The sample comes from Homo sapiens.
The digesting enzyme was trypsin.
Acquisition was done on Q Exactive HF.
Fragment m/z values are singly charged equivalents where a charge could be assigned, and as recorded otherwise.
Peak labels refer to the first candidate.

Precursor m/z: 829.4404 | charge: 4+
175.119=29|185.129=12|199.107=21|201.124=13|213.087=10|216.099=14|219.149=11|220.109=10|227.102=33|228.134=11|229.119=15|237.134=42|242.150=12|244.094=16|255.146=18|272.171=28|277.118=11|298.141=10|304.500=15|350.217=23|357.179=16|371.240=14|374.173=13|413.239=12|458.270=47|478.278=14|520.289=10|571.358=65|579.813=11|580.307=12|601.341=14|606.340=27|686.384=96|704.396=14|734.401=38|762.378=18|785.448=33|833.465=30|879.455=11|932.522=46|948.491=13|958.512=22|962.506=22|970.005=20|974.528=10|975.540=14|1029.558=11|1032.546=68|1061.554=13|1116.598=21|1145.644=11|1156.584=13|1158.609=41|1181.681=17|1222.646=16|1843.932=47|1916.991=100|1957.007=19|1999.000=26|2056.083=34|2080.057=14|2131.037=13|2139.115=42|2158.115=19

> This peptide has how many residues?
Its length is 30 residues.

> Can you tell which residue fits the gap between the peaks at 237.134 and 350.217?
For a gap of 113.083, the match is leucine or isoleucine (L/I), with residue mass 113.084.

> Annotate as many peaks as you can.
175.119 y1, 199.107 int. TP, 201.124 int. VT, 216.099 int. SQ, 227.102 int. PE, 228.134 int. QV, 229.119 int. VE, 237.134 b2, 242.150 int. IQ, 255.146 y2-NH3, 272.171 y2, 277.118 int. EF, 350.217 b3, 357.179 int. QVE, 371.240 y3, 374.173 int. PEF, 458.270 y4, 478.278 b4, 571.358 y5, 579.813 y10 2+, 580.307 b11-H2O 2+, 606.340 b6, 686.384 y6, 734.401 b7, 785.448 y7, 833.465 b8, 932.522 y8, 962.506 b9, 970.005 b18-H2O 2+, 1061.554 y9, 1158.609 y10, 1843.932 b17, 1957.007 b18, 2056.083 b19, 2139.115 b20-H2O

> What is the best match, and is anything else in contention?
VHIQGAQVESQEVTIHSIVTPEFVDLSVPR
Posterior probability: 99%
Other contenders: none in contention

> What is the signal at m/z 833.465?
m/z 833.465 is b8: the first 8 residues (VHIQGAQV), charge 1+.

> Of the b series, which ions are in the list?
b2, b3, b4, b6, b7, b8, b9, b17, b18 and b19.

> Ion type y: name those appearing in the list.
y1, y2, y3, y4, y5, y6, y7, y8, y9 and y10.